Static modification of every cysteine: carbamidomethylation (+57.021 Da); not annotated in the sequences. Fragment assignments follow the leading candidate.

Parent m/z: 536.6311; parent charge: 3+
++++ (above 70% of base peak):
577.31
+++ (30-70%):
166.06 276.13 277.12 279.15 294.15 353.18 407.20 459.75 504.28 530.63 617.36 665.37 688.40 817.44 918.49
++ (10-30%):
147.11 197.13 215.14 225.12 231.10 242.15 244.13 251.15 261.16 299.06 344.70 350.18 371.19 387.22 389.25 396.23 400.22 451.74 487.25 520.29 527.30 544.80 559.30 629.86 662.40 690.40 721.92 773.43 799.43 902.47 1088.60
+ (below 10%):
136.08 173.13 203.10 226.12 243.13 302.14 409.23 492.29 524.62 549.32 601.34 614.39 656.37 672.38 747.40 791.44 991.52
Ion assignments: 147.11 [y1] | 166.06 [b1] | 197.13 [int LT-H2O] | 203.10 [int TE-CO] | 215.14 [int LT] | 231.10 [int TE] | 242.15 [int LAG] | 244.13 [y2-NH3] | 251.15 [a2] | 261.16 [y2] | 279.15 [b2] | 302.14 [int TEA] | 344.70 [y6²⁺] | 350.18 [b3] | 387.22 [b8-H2O²⁺] | 389.25 [y3] | 396.23 [b8²⁺] | 400.22 [y7-H2O²⁺] | 407.20 [b4] | 409.23 [y7²⁺] | 451.74 [b9-H2O²⁺] | 459.75 [y8²⁺] | 487.25 [y4-NH3] | 492.29 [a5] | 504.28 [y4] | 520.29 [b5] | 530.63 [prec-H2O³⁺] | 544.80 [y10²⁺] | 549.32 [a6] | 559.30 [b6-H2O] | 577.31 [b6] | 601.34 [y11²⁺] | 617.36 [y5] | 629.86 [y12²⁺] | 656.37 [y13-H2O²⁺] | 662.40 [a7] | 665.37 [y13²⁺] | 672.38 [b7-H2O] | 688.40 [y6] | 690.40 [b7] | 721.92 [y14²⁺] | 773.43 [b8-H2O] | 791.44 [b8] | 799.43 [y7-H2O] | 817.44 [y7] | 902.47 [b9-H2O] | 918.49 [y8] | 991.52 [b10] | 1088.60 [y10]
Candidates, best first:
* [Formyl]-HLAGLGLTEAIDKNK: likely

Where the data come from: The biological material was derived from Cricetulus griseus. Sample details: strain: CHO-K1GS (non-antibody producing); material: cell pellet; medium: CD FortiCHO with 4 mM L-glutamine; treatment: cycloheximide before harvest; dose: 100 µg/ml for 5 min; time: 96 h (exponential phase). Digested with trypsin. The spectra come from Orbitrap Eclipse, and fragmentation was by HCD.